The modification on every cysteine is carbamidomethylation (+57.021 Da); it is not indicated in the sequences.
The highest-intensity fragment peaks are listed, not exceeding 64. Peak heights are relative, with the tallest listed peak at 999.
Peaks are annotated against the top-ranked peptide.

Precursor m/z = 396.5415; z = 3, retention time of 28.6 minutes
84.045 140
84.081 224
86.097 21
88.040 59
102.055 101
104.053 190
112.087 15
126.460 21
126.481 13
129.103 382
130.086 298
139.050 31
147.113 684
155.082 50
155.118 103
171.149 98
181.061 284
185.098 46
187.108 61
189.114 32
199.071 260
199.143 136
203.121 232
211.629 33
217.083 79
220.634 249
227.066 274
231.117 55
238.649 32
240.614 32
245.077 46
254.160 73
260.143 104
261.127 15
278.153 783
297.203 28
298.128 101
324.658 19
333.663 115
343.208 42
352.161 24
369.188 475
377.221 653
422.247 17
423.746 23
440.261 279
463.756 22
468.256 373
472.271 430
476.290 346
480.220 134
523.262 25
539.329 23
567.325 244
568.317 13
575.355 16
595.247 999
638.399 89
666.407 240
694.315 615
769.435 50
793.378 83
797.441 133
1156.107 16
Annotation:
mz,ion
84.045,immonium E-H2O
84.081,immonium K-NH3
88.040,immonium D
102.055,a1
104.053,immonium M
112.087,immonium R-NH3
129.103,y1-H2O
130.086,y1-NH3
147.113,y1
171.149,internal VV-CO
189.114,y3 2+
199.143,internal VV
203.121,internal VM-CO
217.083,a2
227.066,b2-H2O
231.117,internal VM
238.649,y4 2+
240.614,b4-H2O 2+
245.077,b2
254.160,internal PR
260.143,y2-H2O
261.127,y2-NH3
278.153,y2
298.128,b5-H2O 2+
369.188,internal DPR
377.221,y3
423.746,y7 2+
463.756,y8-NH3 2+
468.256,internal PRDV
472.271,y8 2+
476.290,y4
480.220,b4-H2O
567.325,internal PRDVV
575.355,y5
595.247,b5-H2O
694.315,b6-H2O
793.378,b7-H2O
Likeliest peptide: EDPRDVVVMK (0.99)
Modifications: none
Chemical formula: C50H86N14O17S
Monoisotopic mass: 1186.6016 Da
Precursor error: +0.9 ppm
Share of listed intensity explained: 79%
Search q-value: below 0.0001
Source protein: Porphobilinogen deaminase (SMACR_07975, A0A8S8ZMP3)
Protein positions: 104-113
Organism: Sordaria macrospora
Stretches of unproven order: E1-D2, R4-D5

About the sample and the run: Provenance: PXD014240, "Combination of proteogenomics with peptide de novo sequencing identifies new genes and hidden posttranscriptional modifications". The sample analysed here came from Sordaria macrospora. The sample: strain: R19027 (wild type); genotype: wild type; genome: PRJNA391581; material: mycelium; time: 7 days; medium: BMM liquid medium; method: trypsin digestion, pH 8. The enzyme used for digestion was trypsin.